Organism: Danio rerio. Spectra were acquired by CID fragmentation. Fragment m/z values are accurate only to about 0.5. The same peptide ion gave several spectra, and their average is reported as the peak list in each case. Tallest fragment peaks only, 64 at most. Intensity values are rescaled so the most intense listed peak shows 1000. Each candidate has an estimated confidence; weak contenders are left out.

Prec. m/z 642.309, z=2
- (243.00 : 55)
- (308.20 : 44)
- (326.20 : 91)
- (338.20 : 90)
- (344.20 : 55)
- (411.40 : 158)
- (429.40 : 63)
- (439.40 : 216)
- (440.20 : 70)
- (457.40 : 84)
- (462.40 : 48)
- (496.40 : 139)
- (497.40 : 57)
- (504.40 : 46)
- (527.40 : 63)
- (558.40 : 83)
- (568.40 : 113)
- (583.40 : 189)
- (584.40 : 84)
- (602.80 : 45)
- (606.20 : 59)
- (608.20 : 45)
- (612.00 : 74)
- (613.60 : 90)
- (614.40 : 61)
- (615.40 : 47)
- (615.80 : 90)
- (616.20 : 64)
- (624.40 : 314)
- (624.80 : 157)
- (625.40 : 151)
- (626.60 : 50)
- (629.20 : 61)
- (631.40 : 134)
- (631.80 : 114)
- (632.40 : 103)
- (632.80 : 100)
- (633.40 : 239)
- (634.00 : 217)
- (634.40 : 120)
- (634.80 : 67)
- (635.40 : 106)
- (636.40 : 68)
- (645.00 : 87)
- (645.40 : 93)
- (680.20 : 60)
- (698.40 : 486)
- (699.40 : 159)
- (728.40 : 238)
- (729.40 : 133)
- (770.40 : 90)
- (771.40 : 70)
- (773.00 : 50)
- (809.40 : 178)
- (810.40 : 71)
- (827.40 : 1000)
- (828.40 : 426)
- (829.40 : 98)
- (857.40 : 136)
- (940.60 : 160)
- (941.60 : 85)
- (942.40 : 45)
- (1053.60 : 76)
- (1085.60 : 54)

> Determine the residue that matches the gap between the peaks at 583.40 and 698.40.
Observed 115.00, residue mass 115.03, matched to aspartate (D).

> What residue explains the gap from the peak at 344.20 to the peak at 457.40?
Spacing 113.20 -> leucine or isoleucine (L/I), residue mass 113.08.

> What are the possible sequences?
ETLIEDSGTYR, very strong

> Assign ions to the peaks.
326.20,b3-H2O
338.20,y2
344.20,b3
429.40,a4
439.40,b4-H2O or y3
457.40,b4
496.40,y4
497.40,y4 13C
527.40,y9^2+
558.40,a5
568.40,b5-H2O
583.40,y5
584.40,y5 13C
633.40,precursor-H2O^2+
698.40,y6
699.40,y6 13C
770.40,b7-H2O
827.40,y7
828.40,y7 13C
940.60,y8
941.60,y8 13C
1053.60,y9

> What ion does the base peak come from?
At m/z 827.40 the ion is y7, which denotes the last 7 residues (EDSGTYR), charge 1+.

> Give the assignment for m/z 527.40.
m/z 527.40, ion y9^2+, the last 9 residues (LIEDSGTYR), charge 2+.

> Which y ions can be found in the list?
y2, y4, y5, y6, y7, y8 and y9.

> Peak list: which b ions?
b3 and b4.